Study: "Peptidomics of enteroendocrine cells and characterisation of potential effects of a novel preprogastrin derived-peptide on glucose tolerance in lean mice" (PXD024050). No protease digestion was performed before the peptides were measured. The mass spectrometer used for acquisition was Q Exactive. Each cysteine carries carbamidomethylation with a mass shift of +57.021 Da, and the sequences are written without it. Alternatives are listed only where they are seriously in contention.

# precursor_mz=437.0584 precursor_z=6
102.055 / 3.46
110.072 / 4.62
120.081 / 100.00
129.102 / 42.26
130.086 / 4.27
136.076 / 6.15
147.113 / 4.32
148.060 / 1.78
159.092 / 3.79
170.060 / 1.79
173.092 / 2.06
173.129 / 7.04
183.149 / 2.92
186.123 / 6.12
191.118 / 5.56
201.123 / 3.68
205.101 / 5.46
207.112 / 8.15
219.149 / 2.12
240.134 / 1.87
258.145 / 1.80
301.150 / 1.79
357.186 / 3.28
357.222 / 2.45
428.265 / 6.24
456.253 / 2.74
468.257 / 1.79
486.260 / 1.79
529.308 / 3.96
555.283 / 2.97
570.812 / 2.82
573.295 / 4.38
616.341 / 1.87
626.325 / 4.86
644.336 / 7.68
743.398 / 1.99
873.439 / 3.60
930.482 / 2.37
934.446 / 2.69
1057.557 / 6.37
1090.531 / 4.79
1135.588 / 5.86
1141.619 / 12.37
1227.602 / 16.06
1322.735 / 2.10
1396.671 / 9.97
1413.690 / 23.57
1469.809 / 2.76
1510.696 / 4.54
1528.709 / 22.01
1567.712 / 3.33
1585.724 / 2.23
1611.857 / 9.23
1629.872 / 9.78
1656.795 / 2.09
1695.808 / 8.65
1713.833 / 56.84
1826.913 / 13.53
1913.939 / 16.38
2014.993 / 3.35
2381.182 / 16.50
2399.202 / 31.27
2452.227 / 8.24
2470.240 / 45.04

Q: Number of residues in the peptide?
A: 21 amino acid residues.

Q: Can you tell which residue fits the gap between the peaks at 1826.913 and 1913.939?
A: The residue matching the gap of 87.026 is serine (S), residue mass 87.032.

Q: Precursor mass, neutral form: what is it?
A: From (m/z − 1.00728) × 6 we get 2616.307 Da.

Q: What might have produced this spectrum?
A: FAERVTSLGKDWHRPCLKCEK 99%

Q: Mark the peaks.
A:
102.055: imm E
110.072: imm H
120.081: imm F
129.102: y1-H2O+
130.086: y1-NH3+
147.113: y1+
159.092: imm W
173.129: VT-CO internal
186.123: GK internal
191.118: a2+
201.123: VT internal
258.145: y2-H2O+
301.150: GKD internal
357.186: AER internal
357.222: RVT internal
456.253: AERV internal
934.446: y7+
1090.531: y8+
1135.588: y18++
1227.602: y9+
1396.671: y10-NH3+
1413.690: y10+
1510.696: y11-H2O+
1528.709: y11+
1656.795: y12+
1695.808: y13-H2O+
1713.833: y13+
1826.913: y14+
1913.939: y15+
2014.993: y16+
2381.182: y19-H2O+
2399.202: y19+
2452.227: y20-H2O+
2470.240: y20+

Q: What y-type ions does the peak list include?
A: y1, y7, y8, y9, y10, y11, y12, y13, y14, y15, y16, y18, y19 and y20.